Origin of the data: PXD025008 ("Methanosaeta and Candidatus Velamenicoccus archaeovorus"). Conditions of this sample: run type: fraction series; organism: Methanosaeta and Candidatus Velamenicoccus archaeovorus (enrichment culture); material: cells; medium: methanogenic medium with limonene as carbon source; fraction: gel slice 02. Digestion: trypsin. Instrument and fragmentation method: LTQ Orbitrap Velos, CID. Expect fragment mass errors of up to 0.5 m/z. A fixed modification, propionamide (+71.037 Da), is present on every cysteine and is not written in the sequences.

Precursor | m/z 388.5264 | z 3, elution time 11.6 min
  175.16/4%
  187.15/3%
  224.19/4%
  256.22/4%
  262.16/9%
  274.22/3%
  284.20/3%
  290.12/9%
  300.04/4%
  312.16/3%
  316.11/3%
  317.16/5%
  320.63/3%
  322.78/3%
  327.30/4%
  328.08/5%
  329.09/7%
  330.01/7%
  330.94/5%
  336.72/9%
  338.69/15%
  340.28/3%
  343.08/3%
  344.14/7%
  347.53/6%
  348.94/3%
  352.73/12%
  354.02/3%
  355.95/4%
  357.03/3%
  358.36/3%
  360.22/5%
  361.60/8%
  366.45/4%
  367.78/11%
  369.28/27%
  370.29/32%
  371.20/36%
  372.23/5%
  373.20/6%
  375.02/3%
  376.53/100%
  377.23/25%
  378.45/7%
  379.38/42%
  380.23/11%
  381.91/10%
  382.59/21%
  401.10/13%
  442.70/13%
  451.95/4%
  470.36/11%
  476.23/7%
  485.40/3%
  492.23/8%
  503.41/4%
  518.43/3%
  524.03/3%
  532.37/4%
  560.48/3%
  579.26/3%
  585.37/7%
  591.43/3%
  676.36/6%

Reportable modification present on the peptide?
None to report.

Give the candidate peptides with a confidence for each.
  RVLTDSDDSR (0.99)

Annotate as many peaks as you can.
m/z 175.16: y1
m/z 256.22: b2
m/z 262.16: y2
m/z 290.12: y5(2+)
m/z 336.72: b6(2+)
m/z 338.69: y6-H2O(2+)
m/z 369.28: b3
m/z 377.23: y3
m/z 382.59: p-H2O(3+)
m/z 442.70: b8-H2O(2+)
m/z 470.36: b4
m/z 492.23: y4
m/z 579.26: y5
m/z 585.37: b5

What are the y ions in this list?
y1, y2, y3, y4 and y5.

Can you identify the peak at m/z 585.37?
Assignment for m/z 585.37: b5, i.e. the first 5 residues (RVLTD), charge 1+.

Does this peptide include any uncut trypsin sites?
n = 1; after R1.

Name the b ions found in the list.
b2, b3, b4, b5 and b6.